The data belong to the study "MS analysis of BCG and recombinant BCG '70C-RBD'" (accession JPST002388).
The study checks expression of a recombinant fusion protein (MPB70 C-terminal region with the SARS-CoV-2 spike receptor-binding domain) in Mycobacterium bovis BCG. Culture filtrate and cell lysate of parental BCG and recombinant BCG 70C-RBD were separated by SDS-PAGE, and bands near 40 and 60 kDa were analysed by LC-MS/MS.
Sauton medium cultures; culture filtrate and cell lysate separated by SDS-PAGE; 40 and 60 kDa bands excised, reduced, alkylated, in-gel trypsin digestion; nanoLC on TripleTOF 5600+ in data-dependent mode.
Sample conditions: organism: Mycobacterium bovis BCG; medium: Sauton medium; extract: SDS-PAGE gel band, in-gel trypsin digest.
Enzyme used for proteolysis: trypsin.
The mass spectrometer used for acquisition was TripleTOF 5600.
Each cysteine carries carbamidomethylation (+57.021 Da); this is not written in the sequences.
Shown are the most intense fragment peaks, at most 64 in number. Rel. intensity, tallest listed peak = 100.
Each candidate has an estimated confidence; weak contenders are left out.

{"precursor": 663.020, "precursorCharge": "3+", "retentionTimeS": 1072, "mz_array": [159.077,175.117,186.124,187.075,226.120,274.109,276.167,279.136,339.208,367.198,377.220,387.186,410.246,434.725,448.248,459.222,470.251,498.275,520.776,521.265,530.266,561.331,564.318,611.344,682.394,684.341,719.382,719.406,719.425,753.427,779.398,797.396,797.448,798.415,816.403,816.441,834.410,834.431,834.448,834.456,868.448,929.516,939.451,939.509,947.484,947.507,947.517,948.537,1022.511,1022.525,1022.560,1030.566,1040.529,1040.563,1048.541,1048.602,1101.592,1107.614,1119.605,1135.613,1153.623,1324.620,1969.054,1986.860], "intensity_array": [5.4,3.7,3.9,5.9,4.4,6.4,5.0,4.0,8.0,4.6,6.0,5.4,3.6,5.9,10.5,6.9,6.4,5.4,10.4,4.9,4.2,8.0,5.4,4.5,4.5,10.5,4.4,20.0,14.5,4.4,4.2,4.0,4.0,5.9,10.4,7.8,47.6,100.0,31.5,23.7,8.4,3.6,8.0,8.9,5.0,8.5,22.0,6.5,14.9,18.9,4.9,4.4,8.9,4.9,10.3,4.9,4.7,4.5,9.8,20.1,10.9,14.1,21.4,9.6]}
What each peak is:
  175.12 y1
  276.17 y2
  377.22 y3
  448.25 y4
  561.33 y5
  719.41 y7
  834.43 y8
  947.52 y9
  1048.54 y10
  1119.61 y11
  187.08 b2
  274.11 b3
  459.22 b5
  684.34 b7
  797.40 b8
  868.45 b9
  434.73 b9^2+
  939.51 b10
  470.25 b10^2+
  1040.53 b11
  520.78 b11^2+
  1153.62 b12
  816.40 y8-H2O
  929.52 y9-H2O
  1030.57 y10-H2O
  1101.59 y11-H2O
  779.40 b8-H2O
  1022.53 b11-H2O
  1135.61 b12-H2O
  159.08 a2
  186.12 internal GK
  226.12 internal PQ
  339.21 internal PQI
  387.19 internal TLN[+0.9840]G
  410.25 internal PQIA
  948.54 y9 isotope
What it could be:
#1 DASGKPQIAATLN[+0.9840]GTLATTR | 99%
Modified residues: deamidation on N13 | Cleavages seen: 15 of 19 | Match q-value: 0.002